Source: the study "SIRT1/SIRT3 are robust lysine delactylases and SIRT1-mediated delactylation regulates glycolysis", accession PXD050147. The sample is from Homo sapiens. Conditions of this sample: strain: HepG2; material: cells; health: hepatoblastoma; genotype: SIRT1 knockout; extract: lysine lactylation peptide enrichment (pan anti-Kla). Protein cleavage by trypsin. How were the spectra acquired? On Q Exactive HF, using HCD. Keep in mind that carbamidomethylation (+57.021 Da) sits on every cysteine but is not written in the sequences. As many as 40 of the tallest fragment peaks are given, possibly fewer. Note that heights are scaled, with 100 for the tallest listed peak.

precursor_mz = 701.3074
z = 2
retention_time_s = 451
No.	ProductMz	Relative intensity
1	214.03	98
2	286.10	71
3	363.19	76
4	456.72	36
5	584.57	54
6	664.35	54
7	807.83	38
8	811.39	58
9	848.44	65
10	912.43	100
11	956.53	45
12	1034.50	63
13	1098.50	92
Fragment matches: 363.19 [y3+ +TDK] | 664.35 [y5+ +TK(lac)] | 811.39 [y6+ +M(ox)] | 912.43 [y7+ +T] | 456.72 [y7++] | 1098.50 [y9+ +GE] | 848.44 [y7-CH4SO+] | 1034.50 [y9-CH4SO+] | 286.10 [b3-H2O+]
Assignment: SSEGETM(ox)TK(lac)TDK
Certainty: 40%